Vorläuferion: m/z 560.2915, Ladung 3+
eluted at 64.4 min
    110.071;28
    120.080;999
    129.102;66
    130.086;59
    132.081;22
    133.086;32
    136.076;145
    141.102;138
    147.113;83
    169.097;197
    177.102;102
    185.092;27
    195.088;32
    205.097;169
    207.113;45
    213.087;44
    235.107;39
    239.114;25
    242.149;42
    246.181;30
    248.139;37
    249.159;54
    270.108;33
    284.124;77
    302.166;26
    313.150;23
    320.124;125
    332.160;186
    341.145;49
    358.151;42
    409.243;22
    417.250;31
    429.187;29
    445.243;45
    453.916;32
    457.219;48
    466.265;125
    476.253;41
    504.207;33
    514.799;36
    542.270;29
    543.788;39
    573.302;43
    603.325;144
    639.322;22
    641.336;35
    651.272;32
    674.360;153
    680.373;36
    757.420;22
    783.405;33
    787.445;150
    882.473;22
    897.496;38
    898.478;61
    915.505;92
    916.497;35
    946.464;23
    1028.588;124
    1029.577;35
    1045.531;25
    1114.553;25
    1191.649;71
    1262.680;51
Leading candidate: FGDPAYLQLAHGYVK (99%)
Chemical formula: C80H115N19O21
Mass error: +0.7 ppm
Cleavages seen: 13 of 14
Source protein: Glutathione S-transferase LANCL1 (LANCL1, O43813)
Fragment assignments: {"F immonium": 120.080, "PA internal": 169.097, "PAY internal": 332.160, "b2": 205.097, "y6": 674.360, "y7": 787.445, "Y immonium": 136.076, "y5": 603.325, "PA-CO internal": 141.102, "b3": 320.124, "y4": 466.265, "y9": 1028.588, "a2": 177.102, "y8": 915.505, "y1": 147.113, "DPA internal": 284.124, "y10": 1191.649, "y1-H2O": 129.102, "y8-NH3": 898.478, "y1-NH3": 130.086, "y11": 1262.680, "GDPA internal": 341.145, "HGYV internal": 457.219, "PAYL internal": 445.243, "AY-CO internal": 207.113, "DP internal": 213.087, "PAYLQ internal": 573.302, "LQ internal": 242.149, "HGY internal": 358.151, "AYLQ internal": 476.253, "AY internal": 235.107, "y12++": 680.373, "y9++": 514.799, "GDP internal": 270.108, "y12+++": 453.916, "HG internal": 195.088, "b6": 651.272, "y2": 246.181, "AHGY internal": 429.187, "H immonium": 110.071, "DP-CO internal": 185.092, "y5++": 302.166, "y3": 409.243}

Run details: Material from Homo sapiens was analysed. Recorded for this sample: clinical group: histologically normal; time: adult; material: B cells; extract: basic reversed-phase peptide fractionation; method: basic reversed-phase fractionation, LTQ Orbitrap Elite; fraction: 22. The technique used to fragment the peptides was HCD.